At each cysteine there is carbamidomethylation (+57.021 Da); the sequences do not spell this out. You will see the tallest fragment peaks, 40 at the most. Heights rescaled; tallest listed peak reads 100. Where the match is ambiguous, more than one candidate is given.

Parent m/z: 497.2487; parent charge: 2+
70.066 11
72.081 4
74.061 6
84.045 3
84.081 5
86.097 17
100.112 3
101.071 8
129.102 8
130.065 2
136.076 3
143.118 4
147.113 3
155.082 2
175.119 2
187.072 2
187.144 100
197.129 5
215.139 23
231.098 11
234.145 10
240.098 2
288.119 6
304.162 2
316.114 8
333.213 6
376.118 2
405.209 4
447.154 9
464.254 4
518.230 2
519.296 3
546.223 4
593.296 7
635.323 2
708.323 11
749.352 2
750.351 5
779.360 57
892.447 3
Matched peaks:
| m/z | ion |
|---|---|
| 187.144 | a2 |
| 779.360 | y7 |
| 215.139 | b2 |
| 86.097 | imm. L/I |
| 708.323 | y6 |
| 234.145 | y2 |
| 447.154 | ADEM internal |
| 129.102 | y1-H2O |
| 316.114 | ADE internal |
| 593.296 | y5 |
| 333.213 | y3 |
| 74.061 | a1 |
| 197.129 | b2-H2O |
| 84.081 | imm. K-NH3 |
| 464.254 | y4 |
| 72.081 | imm. V |
| 147.113 | y1 |
| 84.045 | imm. E-H2O |
| 892.447 | y8 |
| 376.118 | DEM internal |
| 187.072 | AD internal |
Likeliest peptide: TLADEMVSK
ID confidence: 0.99
Modified residues: none | Molecular formula: C41H72N10O16S | Calculated mass: 992.4848 Da | Explained intensity: 79% | Source protein: Peptide/opine/nickel ABC uptake transporter, substrate-binding protein (NCAV_0776, A0A2K5AQR5) | Species: Candidatus Nitrosocaldus | Precursor neutral mass: 992.483 Da

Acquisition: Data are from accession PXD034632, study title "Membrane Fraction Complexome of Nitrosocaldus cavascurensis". Sample origin: Candidatus Nitrosocaldus cavascurensis. Digestion of the proteins employed trypsin. Recorded on Q Exactive HF. The software merged each recognised isotope cluster into one peak at charge 1.